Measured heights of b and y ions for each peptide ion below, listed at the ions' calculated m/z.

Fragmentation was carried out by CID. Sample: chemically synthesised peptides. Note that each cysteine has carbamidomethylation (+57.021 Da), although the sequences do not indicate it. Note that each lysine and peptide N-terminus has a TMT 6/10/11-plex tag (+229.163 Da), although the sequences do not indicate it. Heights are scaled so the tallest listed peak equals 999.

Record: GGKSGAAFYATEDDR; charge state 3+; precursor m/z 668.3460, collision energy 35
290.146;360[y2]  351.239;10[b3 2+]  394.755;20[b4 2+]  405.173;40[y3]  423.266;40[b5 2+]
458.784;140[b6 2+]  494.303;240[b7 2+]  534.215;10[y4]  567.837;240[b8 2+]  635.263;90[y5]
649.369;140[b9 2+]  684.887;160[b10 2+]  706.300;60[y6]  735.411;80[b11 2+]  799.933;160[b12 2+]
830.412;10[y13 2+]  857.446;999[b13 2+]  869.364;70[y7]  914.960;609[b14 2+]  916.562;50[b6]
987.599;30[b7]  1016.432;40[y8]  1087.469;30[y9]  1134.667;20[b8]

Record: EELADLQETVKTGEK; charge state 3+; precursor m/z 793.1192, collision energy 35
332.197;28[y4 2+]  359.213;380[b1]  376.276;422[y1]  488.255;774[b2]  505.318;98[y2]
510.826;324[y5 2+]  560.361;295[y6 2+]  562.340;535[y3]  601.339;591[b3]  610.884;957[y7 2+]
663.387;886[y4]  672.377;563[b4]  675.406;366[y8 2+]  739.435;253[y9 2+]  795.977;211[y10 2+]
853.490;450[y11 2+]  857.985;999[b11 2+]  889.009;478[y12 2+]  900.488;492[b6]  908.509;450[b12 2+]
937.020;239[b13 2+]  945.551;788[y13 2+]  1001.541;760[b14 2+]  1010.072;436[y14 2+]  1020.645;478[y5]
1028.546;310[b7]  1119.714;169[y6]  1157.589;422[b8]  1220.761;127[y7]  1258.636;98[b9]
1349.804;84[y8]  1357.705;70[b10]  1477.863;28[y9]  1590.947;14[y10]  1714.963;28[b11]

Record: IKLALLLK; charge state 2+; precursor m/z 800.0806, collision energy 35
343.254;110[b1]  376.276;519[y1]  442.820;60[b4 2+]  489.360;480[y2]  499.362;140[b5 2+]
555.904;190[b6 2+]  602.444;360[y3]  612.446;110[b7 2+]  628.957;350[y7 2+]  700.512;999[b2]
715.528;240[y4]  813.596;190[b3]  884.633;300[b4]  899.649;300[y6]  997.717;410[b5]
1110.802;460[b6]  1223.885;549[b7]  1256.907;270[y7]

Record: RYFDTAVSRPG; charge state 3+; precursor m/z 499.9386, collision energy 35
173.092;30[y2]  193.639;20[b1 2+]  329.193;10[y3]  348.705;20[b3 2+]  406.219;999[b4 2+]
416.225;70[y4]  456.742;40[b5 2+]  475.241;40[y9 2+]  492.261;40[b6 2+]  515.294;80[y5]
541.795;40[b7 2+]  585.311;20[b8 2+]  586.331;70[y6]  663.362;30[b9 2+]  687.378;340[y7]
802.405;10[y8]

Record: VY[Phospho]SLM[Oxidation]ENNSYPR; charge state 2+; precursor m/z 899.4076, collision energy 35
272.172;320[y2]  329.239;260[b1]  435.235;280[y3]  522.267;350[y4]  572.268;250[b2]
636.310;280[y5]  659.300;150[b3]  735.292;20[y11 2+]  750.353;999[y6]  772.384;480[b4]
879.396;410[y7]  919.420;280[b5]  1026.431;240[y8]  1048.462;539[b6]  1139.515;120[y9]
1162.505;340[b7]  1226.547;190[y10]  1276.548;220[b8]  1363.580;70[b9]  1469.577;250[y11]
1526.644;120[b10]  1623.696;70[b11]

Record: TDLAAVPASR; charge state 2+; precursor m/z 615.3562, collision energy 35
175.119;20[y1]  331.218;70[b1]  430.241;320[y4]  446.245;999[b2]  529.309;100[y5]
559.329;210[b3]  600.346;190[y6]  630.366;160[b4]  671.383;260[y7]  701.403;490[b5]
784.468;919[y8]  800.472;839[b6]  899.495;210[y9]  968.561;50[b8]  1055.593;80[b9]

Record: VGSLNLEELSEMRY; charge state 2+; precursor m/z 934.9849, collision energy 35
329.239;206[b1]  386.260;118[b2]  469.223;646[y3]  473.292;264[b3]  585.279;29[y9 2+]
586.376;206[b4]  598.265;59[y4]  685.297;264[y5]  700.419;617[b5]  742.359;88[y12 2+]
798.381;646[y6]  813.503;441[b6]  844.448;735[b13 2+]  927.424;59[y7]  942.546;617[b7]
1056.467;264[y8]  1071.588;999[b8]  1169.551;264[y9]  1184.672;500[b9]  1271.704;206[b10]
1283.594;382[y10]  1396.678;147[y11]  1400.747;558[b11]  1483.710;147[y12]  1531.787;88[b12]
1540.731;793[y13]

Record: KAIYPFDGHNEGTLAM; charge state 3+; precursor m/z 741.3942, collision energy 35
294.218;25[b1 2+]  329.736;50[b2 2+]  386.278;200[b3 2+]  467.810;175[b4 2+]  516.336;25[b5 2+]
587.428;75[b1]  589.871;75[b6 2+]  621.291;275[y6]  644.785;75[y12 2+]  647.384;999[b7 2+]
658.465;425[b2]  675.895;250[b8 2+]  726.317;50[y13 2+]  744.424;175[b9 2+]  771.549;50[b3]
801.446;225[b10 2+]  865.967;250[b11 2+]  894.478;100[b12 2+]  929.415;100[y9]  934.613;100[b4]
945.002;125[b13 2+]  1037.062;150[b15 2+]  1288.563;25[y12]

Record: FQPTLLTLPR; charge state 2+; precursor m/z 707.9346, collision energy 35
272.172;50[y2]  377.239;370[b1]  385.256;40[y3]  486.303;50[y4]  505.297;500[b2]
599.388;70[y5]  602.350;40[b3]  712.472;20[y6]  813.519;40[y7]  816.482;230[b5]
910.572;999[y8]  929.566;150[b6]  1030.613;200[b7]  1038.631;450[y9]  1143.698;150[b8]
1240.750;120[b9]

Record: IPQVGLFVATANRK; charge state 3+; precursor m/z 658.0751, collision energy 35
343.254;110[b1]  376.276;20[y1]  494.809;10[y7 2+]  568.366;30[b3]  646.420;10[y3]
702.930;40[y11 2+]  724.456;20[b5]  766.959;10[y12 2+]  798.975;10[b13 2+]  815.486;999[y13 2+]
818.505;20[y5]  837.540;30[b6]  889.542;30[y6]  988.610;20[y7]  1135.678;20[y8]